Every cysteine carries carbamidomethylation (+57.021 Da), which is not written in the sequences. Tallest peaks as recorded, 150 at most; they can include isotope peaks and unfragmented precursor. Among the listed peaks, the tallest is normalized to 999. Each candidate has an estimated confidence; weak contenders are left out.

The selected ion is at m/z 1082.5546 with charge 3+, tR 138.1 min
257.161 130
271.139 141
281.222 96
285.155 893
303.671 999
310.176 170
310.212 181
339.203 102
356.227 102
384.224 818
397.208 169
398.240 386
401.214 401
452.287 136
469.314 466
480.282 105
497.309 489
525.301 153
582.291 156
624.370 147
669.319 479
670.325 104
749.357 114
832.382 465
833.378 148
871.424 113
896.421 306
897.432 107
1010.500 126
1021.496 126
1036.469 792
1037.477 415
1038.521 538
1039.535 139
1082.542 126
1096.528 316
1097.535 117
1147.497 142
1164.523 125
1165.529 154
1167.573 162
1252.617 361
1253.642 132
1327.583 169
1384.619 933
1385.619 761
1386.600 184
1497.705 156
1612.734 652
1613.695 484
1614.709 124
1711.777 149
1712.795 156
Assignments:
ion	m/z
y2+	310.176
y3+	397.208
y5+	582.291
y6+	669.319
y7+	832.382
y9+	1036.469
y10+	1164.523
y11+	1327.583
y12+	1384.619
y13+	1497.705
y13++	749.357
y14+	1612.734
y15+	1711.777
b4+	384.224
b5+	497.309
y10-NH3+	1147.497
b5-NH3+	480.282
a4+	356.227
a5+	469.314
p+++	1082.542
int(VNG)	271.139
int(NGI)	285.155
int(IPV)	310.212
int(PVISQ)	525.301
int(PVISQV)	624.370
y6+ iso1	670.325
y7+ iso1	833.378
y9+ iso1	1037.477
y10+ iso1	1165.529
y12+ iso1	1385.619
Leading candidate: IVNGIPVISQVNNWVDIGYQGFYSNASYK [high, 90%]
Molecular formula: C150H221N37O44 | Calculated monoisotopic mass: 3244.6193 Da | Mass error: +7.0 ppm | Matched intensity: 63% | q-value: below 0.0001 | Observed mass: 3244.642 Da | Residues the ladder does not order: I1-G4, P6-W14, G21-F22, N25-A26, Y28-K29

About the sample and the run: Species of origin: Streptococcus mutans serotype C. Experimental condition: material: cytoplasmic membrane; medium: Terleckyj defined medium; genotype: wild type. Proteolysis: trypsin. The instrument in this experiment was Q Exactive HF.